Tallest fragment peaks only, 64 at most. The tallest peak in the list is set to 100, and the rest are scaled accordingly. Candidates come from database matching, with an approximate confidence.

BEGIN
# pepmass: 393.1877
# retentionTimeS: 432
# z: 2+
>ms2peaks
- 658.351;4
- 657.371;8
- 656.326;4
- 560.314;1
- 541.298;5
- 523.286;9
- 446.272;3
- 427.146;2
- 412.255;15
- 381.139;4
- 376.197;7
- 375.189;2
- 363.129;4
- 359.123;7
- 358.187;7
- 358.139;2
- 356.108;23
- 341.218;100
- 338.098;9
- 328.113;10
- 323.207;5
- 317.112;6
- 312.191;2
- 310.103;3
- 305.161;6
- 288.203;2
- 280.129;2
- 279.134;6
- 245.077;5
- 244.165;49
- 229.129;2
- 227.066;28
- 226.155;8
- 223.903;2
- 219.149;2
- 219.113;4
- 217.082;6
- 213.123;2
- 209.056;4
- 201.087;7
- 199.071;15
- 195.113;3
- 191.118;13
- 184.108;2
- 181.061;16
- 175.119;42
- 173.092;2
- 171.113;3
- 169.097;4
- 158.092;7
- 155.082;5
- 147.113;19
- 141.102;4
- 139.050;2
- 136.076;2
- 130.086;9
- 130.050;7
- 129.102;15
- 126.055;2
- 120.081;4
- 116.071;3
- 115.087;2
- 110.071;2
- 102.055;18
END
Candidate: EDEAPPK
Posterior probability: 99%
Calculated monoisotopic mass: 784.3603 Da
Mass error: +0.7 ppm
Measured neutral mass: 784.361 Da
Residues whose order the peaks leave open: none
Fragment ions: y1 at 147.113, y2 at 244.165, y3 at 341.218, y4 at 412.255, y5 at 541.298, y6 at 656.326, b2 at 245.077, y1-H2O at 129.102, y1-NH3 at 130.086, y2-H2O at 226.155, y3-H2O at 323.207, y5-H2O at 523.286, b2-H2O at 227.066, b3-H2O at 356.108, b4-H2O at 427.146, a1 at 102.055, a2 at 217.082, internal-AP-CO at 141.102, internal-AP at 169.097, internal-EA-CO at 173.092, internal-PP at 195.113, internal-EA at 201.087

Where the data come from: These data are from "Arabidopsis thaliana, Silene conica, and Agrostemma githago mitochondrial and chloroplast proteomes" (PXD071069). The sample: organism: Arabidopsis thaliana; strain: Col-0; material: purified chloroplasts from rosette leaves; time: about 9 weeks after sowing; medium: potting mix, short day (10 h light); extract: PreOmics iST lysis, S-trap tryptic digest. Proteins were proteolysed with trypsin. Mass spectrometer Q Exactive HF, fragmentation HCD.